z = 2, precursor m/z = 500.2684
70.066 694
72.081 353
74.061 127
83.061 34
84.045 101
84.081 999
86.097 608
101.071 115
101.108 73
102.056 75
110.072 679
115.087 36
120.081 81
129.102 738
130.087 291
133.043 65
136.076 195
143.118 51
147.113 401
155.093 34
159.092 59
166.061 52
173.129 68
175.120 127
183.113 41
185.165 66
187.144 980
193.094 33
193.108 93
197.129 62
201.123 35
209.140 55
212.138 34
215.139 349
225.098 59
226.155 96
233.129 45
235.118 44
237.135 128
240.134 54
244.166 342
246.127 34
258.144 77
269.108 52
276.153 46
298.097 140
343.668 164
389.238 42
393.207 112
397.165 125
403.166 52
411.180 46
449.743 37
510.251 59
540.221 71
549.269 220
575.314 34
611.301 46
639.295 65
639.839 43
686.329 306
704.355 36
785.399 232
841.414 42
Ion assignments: 84.08 -> immonium K-NH3 | 187.14 -> a2+ | 129.10 -> y1-H2O+ | 110.07 -> immonium H | 86.10 -> immonium L/I | 147.11 -> y1+ | 72.08 -> immonium V | 215.14 -> b2+ | 686.33 -> y5+ | 130.09 -> y1-NH3+ | 785.40 -> y6+ | 549.27 -> y4+ | 343.67 -> y5++ | 298.10 -> HC(cam) internal | 237.14 -> VH internal | 74.06 -> a1+ | 397.17 -> VHC(cam) internal | 393.21 -> y6++ | 84.05 -> immonium E-H2O | 258.14 -> y2-H2O+ | 102.06 -> immonium E | 101.11 -> immonium K | 540.22 -> HC(cam)IE internal | 133.04 -> immonium C(cam) | 197.13 -> b2-H2O+ | 510.25 -> LVHC(cam) internal | 209.14 -> VH-CO internal | 403.17 -> C(cam)IE internal | 276.15 -> y2+ | 411.18 -> HC(cam)I internal | 611.30 -> b5+ | 389.24 -> y3+ | 449.74 -> y7++
Candidates:
1) TLVHC(cam)IEK - confident, 99%
Elemental formula: C43H74N12O13S
Error: +0.3 ppm
Bond coverage: 7 of 7
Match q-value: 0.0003
Source protein: Cytosol aminopeptidase (M513_04523, A0A085N619)
Protein's organism: Trichuris suis

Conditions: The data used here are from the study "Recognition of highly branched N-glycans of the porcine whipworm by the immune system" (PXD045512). Taxon: Trichuris suis. Digestion was done with trypsin. Spectra were acquired on Q Exactive.